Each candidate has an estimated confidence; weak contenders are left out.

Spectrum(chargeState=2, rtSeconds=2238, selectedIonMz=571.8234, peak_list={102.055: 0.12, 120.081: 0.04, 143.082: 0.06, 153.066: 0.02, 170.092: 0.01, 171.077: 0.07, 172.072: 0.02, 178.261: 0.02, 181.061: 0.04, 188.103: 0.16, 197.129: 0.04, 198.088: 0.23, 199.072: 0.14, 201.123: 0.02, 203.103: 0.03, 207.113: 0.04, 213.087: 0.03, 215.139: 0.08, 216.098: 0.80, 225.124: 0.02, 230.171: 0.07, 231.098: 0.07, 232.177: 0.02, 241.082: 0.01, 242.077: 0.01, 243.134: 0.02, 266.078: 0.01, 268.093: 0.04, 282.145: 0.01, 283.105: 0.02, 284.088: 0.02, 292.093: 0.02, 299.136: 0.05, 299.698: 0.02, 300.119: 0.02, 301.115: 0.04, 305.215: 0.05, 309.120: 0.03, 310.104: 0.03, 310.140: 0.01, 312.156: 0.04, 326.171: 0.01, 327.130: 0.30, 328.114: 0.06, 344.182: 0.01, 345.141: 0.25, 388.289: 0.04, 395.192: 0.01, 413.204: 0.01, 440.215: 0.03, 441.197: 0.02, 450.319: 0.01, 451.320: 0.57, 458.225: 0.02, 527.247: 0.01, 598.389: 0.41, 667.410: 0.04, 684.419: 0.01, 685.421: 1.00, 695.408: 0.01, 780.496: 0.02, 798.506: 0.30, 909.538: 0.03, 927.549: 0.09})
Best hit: (+42.01)-NSTLSFK(+304.21)
ID confidence: 55%
Could also be: (+42.01)-NSTLFSK(+304.21) (prob. 15%); another sequence or form (prob. 30%)
Neutral mass: 1141.632 Da
Identified fragments under the best match:
120.081	immonium F
197.129	int. TL-H2O
201.123	int. LS
215.139	int. TL
216.098	a2
305.215	intact tag
327.130	b3-H2O
328.114	b3-NH3
345.141	b3
440.215	b4-H2O
441.197	b4-NH3
451.320	y1
458.225	b4
527.247	b5-H2O
598.389	y2
667.410	y3-H2O
685.421	y3
780.496	y4-H2O
798.506	y4

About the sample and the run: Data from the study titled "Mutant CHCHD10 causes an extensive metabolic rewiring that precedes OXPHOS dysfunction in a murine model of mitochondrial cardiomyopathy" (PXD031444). The sample material stems from Mus musculus. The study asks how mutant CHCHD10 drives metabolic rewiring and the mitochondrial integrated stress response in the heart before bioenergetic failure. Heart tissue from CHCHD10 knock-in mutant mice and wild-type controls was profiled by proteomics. The sample: material: heart. Cleaved with trypsin. These are HCD spectra acquired on Orbitrap Fusion Lumos.